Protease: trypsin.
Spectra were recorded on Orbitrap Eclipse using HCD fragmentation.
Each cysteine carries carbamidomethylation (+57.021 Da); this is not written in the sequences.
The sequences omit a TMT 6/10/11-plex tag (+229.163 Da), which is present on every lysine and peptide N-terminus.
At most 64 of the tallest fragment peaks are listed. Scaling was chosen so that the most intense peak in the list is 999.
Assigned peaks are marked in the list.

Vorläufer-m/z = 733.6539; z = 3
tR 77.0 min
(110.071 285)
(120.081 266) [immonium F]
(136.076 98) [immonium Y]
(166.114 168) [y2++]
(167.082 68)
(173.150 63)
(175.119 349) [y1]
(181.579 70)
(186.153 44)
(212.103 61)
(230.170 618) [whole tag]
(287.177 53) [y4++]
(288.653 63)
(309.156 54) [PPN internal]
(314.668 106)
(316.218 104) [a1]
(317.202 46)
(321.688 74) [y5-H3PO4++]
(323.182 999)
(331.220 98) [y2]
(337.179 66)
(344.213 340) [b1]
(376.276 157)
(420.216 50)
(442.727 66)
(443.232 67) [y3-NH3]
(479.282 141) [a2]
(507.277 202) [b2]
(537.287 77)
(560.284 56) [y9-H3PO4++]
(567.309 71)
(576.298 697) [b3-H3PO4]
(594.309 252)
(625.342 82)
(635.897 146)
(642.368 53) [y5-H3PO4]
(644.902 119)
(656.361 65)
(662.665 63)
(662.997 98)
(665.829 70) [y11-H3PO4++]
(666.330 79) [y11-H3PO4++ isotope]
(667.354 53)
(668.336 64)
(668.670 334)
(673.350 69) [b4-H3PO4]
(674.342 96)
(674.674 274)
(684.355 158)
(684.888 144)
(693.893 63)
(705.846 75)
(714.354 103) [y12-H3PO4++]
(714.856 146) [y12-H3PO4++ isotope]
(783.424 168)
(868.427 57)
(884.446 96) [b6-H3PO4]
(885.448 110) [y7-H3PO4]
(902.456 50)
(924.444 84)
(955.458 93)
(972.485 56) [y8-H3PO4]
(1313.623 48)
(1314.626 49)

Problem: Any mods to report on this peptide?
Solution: Yes, namely phosphorylation on S3 and phosphorylation on S11.

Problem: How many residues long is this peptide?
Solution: 15 residues.

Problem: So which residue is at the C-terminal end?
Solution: The residue is arginine (R).

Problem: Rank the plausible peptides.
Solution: NYS(ph)PPNFSNES(ph)IERR
Confidence: secure, 99%
Runners-up: -

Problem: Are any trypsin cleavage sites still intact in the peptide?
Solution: Uncut after R14; total 1.

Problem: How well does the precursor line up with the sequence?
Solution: Expected m/z 733.6539; deviation 0.0 ppm.

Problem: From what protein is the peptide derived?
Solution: RNA-binding protein, putative (PF3D7_1004400, Q8IJZ3), residues 423 to 437.